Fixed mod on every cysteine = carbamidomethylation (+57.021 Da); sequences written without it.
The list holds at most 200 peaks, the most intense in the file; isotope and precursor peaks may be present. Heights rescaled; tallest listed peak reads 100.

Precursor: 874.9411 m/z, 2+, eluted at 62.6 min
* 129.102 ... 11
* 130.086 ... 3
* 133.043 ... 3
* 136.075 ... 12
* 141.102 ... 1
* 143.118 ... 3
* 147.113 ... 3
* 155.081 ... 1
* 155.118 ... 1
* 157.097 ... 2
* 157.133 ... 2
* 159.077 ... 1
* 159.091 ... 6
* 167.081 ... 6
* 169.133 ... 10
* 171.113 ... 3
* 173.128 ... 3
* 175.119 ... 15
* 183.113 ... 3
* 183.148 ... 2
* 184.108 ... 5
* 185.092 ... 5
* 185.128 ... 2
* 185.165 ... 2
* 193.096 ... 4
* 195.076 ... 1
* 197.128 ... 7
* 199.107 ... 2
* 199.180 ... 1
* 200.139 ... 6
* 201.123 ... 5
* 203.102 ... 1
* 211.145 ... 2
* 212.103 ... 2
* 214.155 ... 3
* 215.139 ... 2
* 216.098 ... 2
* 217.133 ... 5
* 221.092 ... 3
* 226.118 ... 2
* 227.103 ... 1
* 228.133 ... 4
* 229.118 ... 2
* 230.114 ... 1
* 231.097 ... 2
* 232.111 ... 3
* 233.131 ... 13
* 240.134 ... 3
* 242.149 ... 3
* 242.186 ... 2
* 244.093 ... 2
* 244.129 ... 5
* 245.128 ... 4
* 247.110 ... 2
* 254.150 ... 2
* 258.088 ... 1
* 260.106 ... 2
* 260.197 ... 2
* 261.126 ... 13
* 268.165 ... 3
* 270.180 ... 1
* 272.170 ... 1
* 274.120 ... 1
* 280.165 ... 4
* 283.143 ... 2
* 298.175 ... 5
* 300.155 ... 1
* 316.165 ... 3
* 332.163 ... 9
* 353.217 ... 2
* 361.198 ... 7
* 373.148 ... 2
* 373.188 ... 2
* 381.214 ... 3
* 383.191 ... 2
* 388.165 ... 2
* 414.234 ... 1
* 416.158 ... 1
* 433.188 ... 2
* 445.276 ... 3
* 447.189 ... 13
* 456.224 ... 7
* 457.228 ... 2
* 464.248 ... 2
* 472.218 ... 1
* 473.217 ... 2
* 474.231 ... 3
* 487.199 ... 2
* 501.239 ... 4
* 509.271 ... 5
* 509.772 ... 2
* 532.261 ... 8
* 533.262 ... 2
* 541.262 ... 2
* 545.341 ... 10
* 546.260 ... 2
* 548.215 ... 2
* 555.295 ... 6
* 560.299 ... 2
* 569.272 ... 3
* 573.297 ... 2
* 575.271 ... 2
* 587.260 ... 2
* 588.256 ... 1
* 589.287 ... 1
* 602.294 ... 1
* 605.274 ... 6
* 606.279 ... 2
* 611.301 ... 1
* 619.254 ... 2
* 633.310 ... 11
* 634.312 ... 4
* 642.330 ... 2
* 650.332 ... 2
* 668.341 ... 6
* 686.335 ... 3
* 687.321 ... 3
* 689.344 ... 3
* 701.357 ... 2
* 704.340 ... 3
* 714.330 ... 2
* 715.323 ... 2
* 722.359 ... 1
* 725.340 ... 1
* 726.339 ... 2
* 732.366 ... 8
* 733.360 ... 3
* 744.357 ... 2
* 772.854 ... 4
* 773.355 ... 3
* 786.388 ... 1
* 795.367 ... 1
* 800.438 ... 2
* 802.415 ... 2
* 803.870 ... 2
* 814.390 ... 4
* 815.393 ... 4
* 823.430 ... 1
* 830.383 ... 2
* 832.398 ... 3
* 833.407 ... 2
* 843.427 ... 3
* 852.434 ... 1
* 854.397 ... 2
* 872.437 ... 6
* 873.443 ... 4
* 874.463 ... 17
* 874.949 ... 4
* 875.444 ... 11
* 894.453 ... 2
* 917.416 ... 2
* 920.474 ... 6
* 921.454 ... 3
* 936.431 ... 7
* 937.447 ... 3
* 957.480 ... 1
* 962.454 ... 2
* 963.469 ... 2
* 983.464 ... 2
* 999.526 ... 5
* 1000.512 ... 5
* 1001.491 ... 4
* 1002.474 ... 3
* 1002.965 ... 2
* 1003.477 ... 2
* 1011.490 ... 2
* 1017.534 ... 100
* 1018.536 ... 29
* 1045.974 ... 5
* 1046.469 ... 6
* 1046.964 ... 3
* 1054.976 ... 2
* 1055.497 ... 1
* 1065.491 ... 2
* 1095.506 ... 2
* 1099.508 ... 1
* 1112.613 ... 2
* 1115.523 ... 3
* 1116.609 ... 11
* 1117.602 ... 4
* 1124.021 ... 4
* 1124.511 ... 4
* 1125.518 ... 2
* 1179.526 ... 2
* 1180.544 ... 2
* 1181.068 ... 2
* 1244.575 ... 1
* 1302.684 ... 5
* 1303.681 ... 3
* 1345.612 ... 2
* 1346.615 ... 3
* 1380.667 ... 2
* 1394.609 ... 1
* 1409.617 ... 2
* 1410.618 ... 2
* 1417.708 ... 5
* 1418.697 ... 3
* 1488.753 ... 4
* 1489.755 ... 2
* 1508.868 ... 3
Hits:
- M(ox)LADWVPPYDATVVR [very strong, 99%]
Modified residues: oxidation on M1; Molecular formula: C80H121N19O23S; Precursor error: +4.2 ppm
What each peak is: 136.075 immonium Y | 157.133 internal LA-CO | 159.091 immonium W | 173.128 internal TV-CO | 175.119 y1 | 183.113 internal TV-H2O | 185.128 internal LA | 197.128 b2-CH4SO | 201.123 internal TV | 233.131 a2 | 261.126 b2 | 268.165 b3-CH4SO | 300.155 internal LAD | 332.163 b3 | 373.148 internal ADW | 383.191 b4-CH4SO | 447.189 b4 | 472.218 internal ADWV | 509.271 y9++ | 509.772 y9++ isotope | 545.341 y5 | 569.272 b5-CH4SO | 668.341 b6-CH4SO | 714.330 b6-H2O | 823.430 y7 | 920.474 y8 | 999.526 y9-H2O | 1000.512 y9-NH3 | 1017.534 y9 | 1018.536 y9 isotope | 1116.609 y10 | 1302.684 y11 | 1303.681 y11 isotope | 1417.708 y12 | 1488.753 y13 | 1489.755 y13 isotope
Another precursor seems to contribute: QMPFAGTVPSPVTENEGM(ox)VTGNWR/3 at m/z 874.41, with 260.106 b2 | 361.198 y2 | 532.261 y4 | 633.310 y5 | 832.398 b8 | 936.431 y8 | 1179.526 y10 | 1409.617 y12

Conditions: Sample organism: Moorella thermoacetica ATCC 39073. Recorded for this sample: strain: ATCC 39073; material: spores; treatment: sporulation at 55 °C; medium: meat liver agar; extract: total spore protein extract. The digesting enzyme was trypsin. Mass spectrometer: Exactive Plus. Fragmentation method: HCD.